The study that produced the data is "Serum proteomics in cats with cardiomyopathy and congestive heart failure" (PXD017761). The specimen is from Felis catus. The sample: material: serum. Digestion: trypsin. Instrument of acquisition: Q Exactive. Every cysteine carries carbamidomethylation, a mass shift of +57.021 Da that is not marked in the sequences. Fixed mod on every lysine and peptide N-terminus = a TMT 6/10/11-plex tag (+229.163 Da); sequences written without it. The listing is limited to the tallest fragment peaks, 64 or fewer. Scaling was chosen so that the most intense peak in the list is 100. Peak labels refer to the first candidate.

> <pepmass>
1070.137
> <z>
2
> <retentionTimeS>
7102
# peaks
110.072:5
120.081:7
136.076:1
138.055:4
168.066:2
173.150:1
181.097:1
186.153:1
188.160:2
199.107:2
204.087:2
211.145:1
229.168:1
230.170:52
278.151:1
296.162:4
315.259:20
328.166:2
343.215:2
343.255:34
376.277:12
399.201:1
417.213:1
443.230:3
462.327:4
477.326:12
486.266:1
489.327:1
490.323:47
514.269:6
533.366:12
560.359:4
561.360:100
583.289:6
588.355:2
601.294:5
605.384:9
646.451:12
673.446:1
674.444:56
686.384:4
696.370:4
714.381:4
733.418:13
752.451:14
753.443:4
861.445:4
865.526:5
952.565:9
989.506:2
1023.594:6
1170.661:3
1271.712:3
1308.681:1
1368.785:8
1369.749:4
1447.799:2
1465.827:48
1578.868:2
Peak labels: y1 +K (376.277), y2 +T (477.326), y3 +Q (605.384), y4 +F (752.451), y5 +I (865.526), y6 +S (952.565), y7 +A (1023.594), y8 +F (1170.661), y9 +T (1271.712), y10 +P (1368.785), y11 +P (1465.827), y11(2+) (733.418), b1 +I (343.255), b2 +F (490.323), b3 +A (561.360), b4 +I (674.444), y3-NH3 (588.355), a1 (315.259), a2 (462.327), a3 (533.366), a4 (646.451), internal PT-H2O (181.097), internal PT (199.107), internal IP (211.145), internal PPT-H2O (278.151), internal PPT (296.162), internal PTFA (417.213), internal PPTF (443.230), internal PPTFA (514.269), internal PPTFAS (601.294), immonium F (120.081), tag ion (230.170)
Ranking:
  IFAIPPTFASIFQTK (prob. 0.99)
PTMs: only the fixed ones; Bond coverage: 14 of 14; Species: Felis catus; Precursor neutral mass: 2138.259 Da; Residues whose order the peaks leave open: none